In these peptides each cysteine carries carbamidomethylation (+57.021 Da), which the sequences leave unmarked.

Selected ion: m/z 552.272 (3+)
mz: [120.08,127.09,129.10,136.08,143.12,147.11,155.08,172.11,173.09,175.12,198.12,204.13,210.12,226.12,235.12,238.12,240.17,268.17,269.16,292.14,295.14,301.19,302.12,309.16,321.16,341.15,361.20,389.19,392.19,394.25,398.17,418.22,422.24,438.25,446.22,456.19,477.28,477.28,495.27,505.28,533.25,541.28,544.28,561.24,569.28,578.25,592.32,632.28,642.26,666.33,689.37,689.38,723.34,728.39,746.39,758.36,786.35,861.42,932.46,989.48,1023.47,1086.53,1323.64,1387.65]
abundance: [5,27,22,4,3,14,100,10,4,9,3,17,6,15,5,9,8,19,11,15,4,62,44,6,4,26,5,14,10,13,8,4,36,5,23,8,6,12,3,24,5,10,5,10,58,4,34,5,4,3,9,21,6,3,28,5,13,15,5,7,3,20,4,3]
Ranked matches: {"PGLPGM(+15.99)PGADGPPGHPGK": 0.55, "PGLP(+15.99)GMPGADGPPGHPGK": 0.45}
Localization is not certain.
Ions assigned under the best match: a2 at 127.09 | y1-H2O at 129.10 | y1 at 147.11 | b2 at 155.08 | y2 at 204.13 | internal PGA at 226.12 | internal HP at 235.12 | a3 at 240.17 | b3 at 268.17 | internal PGH at 292.14 | y3 at 301.19 | internal PGM(+15.99) at 302.12 | internal GPPG at 309.16 | internal PGAD at 341.15 | internal PPGH at 389.19 | a5 at 394.25 | internal PGADG at 398.17 | b5 at 422.24 | y4 at 438.25 | internal PGHPG at 446.22 | internal PGM(+15.99)PG at 456.19 | b6-CH4SO at 505.28 | a6 at 541.28 | b6 at 569.28 | y6 at 592.32 | b7 at 666.33 | y7 at 689.37 | b8 at 723.34 | y8 at 746.39 | y9 at 861.42 | y10 at 932.46 | y11 at 989.48 | y12 at 1086.53 | y15-CH4SO at 1323.64 | y15 at 1387.65

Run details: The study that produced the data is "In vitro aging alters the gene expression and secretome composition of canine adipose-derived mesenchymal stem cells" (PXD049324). This one is from Canis lupus familiaris. The protease used was trypsin. The mass spectrometer used for acquisition was Q Exactive Plus.